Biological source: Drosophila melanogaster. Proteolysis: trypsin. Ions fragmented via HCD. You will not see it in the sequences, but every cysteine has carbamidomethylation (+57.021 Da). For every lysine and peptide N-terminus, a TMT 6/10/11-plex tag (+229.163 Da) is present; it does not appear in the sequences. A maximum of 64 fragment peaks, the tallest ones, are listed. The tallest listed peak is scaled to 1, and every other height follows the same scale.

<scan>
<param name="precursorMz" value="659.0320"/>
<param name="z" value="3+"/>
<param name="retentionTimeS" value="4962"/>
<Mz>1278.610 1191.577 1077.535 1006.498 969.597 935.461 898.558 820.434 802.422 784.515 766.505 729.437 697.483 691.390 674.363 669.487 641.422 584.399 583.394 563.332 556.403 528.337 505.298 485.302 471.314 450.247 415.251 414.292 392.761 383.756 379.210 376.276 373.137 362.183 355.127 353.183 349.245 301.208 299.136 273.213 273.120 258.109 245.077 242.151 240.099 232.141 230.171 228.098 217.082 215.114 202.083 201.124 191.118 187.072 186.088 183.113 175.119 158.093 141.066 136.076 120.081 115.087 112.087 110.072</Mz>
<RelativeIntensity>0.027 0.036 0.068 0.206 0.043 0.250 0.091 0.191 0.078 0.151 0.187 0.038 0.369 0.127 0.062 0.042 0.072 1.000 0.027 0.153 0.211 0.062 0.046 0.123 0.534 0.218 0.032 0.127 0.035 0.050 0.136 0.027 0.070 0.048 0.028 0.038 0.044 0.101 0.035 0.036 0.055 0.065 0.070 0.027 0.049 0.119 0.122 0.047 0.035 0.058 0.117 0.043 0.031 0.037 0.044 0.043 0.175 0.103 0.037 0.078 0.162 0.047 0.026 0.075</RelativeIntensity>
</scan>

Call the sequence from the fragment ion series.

The precursor m/z of 659.0320 at charge 3+ translates to a neutral mass of 1974.074 Da.

y ladder, starting at 19.018 for water plus a proton, read from the C-terminus:
y1 175.119: +156.101 = R
y2 232.141: +57.022 = G
y3 379.210: +147.069 = F
y4 450.247: +71.037 = A
y5 563.332: +113.085 = L/I
y6 691.390: +128.058 = Q
y7 820.434: +129.044 = E
y8 935.461: +115.027 = D
y9 1006.498: +71.037 = A
y10 1077.535: +71.037 = A
y11 1191.577: +114.042 = N
y12 1278.610: +87.033 = S
Step from the final y ion to the whole peptide (MH+): 696.47 = residues not identified by this step

From the N-terminus, the b series, with one proton (1.007) as its origin:
b1 301.208: +300.201 = A with the terminal +229.16
b2 414.292: +113.084 = L/I
b3 471.314: +57.022 = G
b4 584.399: +113.085 = L/I
b5 697.483: +113.084 = L/I
b6 784.515: +87.032 = S
b7 898.558: +114.043 = N
b8 969.597: +71.039 = A

The match is ALGLLSNAADEQLAFGR (calculated mass 1974.074 Da). The masses do not tell L from I, so that choice is not read from the ladders.

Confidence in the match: secure
Fragment ions:
imm(R-NH3)	112.087
imm(F)	120.081
y1-NH3	158.093
y1	175.119
internal LS-H2O	183.113
internal NA	186.088
internal AD	187.072
internal LS	201.124
internal SN	202.083
y2-NH3	215.114
internal DE-CO	217.082
whole tag	230.171
y2	232.141
internal EQ-H2O	240.099
internal QL	242.151
internal DE	245.077
internal EQ	258.109
internal SNA	273.120
a1	273.213
b1	301.208
internal DEQ-H2O	355.127
y3-NH3	362.183
internal DEQ	373.137
y3	379.210
b2	414.292
y4	450.247
b3	471.314
a4	556.403
y5	563.332
b4	584.399
a5	669.487
y6-NH3	674.363
y6	691.390
b5	697.483
b6-H2O	766.505
b6	784.515
y7-H2O	802.422
y7	820.434
b7	898.558
y8	935.461
b8	969.597
y9	1006.498
y10	1077.535
y11	1191.577
y12	1278.610